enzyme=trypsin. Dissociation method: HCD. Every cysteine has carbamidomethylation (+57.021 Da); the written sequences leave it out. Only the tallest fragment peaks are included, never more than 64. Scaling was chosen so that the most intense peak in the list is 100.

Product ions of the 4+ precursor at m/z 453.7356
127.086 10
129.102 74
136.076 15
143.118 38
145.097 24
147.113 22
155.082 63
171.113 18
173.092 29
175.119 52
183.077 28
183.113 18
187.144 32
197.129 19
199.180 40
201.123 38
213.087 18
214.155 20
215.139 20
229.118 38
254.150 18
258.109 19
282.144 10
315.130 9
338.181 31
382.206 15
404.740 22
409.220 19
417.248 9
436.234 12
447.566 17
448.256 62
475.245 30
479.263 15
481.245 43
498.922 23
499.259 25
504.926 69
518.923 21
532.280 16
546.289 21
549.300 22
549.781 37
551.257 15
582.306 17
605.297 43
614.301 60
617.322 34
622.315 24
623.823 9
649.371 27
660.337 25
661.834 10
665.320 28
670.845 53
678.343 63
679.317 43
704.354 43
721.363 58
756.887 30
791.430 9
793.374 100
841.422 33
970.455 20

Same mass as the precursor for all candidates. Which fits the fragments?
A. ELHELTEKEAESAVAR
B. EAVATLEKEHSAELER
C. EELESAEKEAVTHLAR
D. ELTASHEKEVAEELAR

Result: B, EAVATLEKEHSAELER. Matched ions (b and y): 2 for A, 15 for B, 1 for C and 2 for D.

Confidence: 99%
Matched peaks: a2+ = 173.092 | y1+ = 175.119 | b2-H2O+ = 183.077 | b3-H2O+ = 282.144 | y3+ = 417.248 | y11+++ = 447.566 | y12+++ = 481.245 | y13+++ = 504.926 | y4+ = 546.289 | y9++ = 549.781 | y10-H2O++ = 605.297 | y10++ = 614.301 | y5+ = 617.322 | y11-H2O++ = 661.834 | y11++ = 670.845 | y6+ = 704.354 | y12++ = 721.363 | y13++ = 756.887 | y7+ = 841.422 | y8+ = 970.455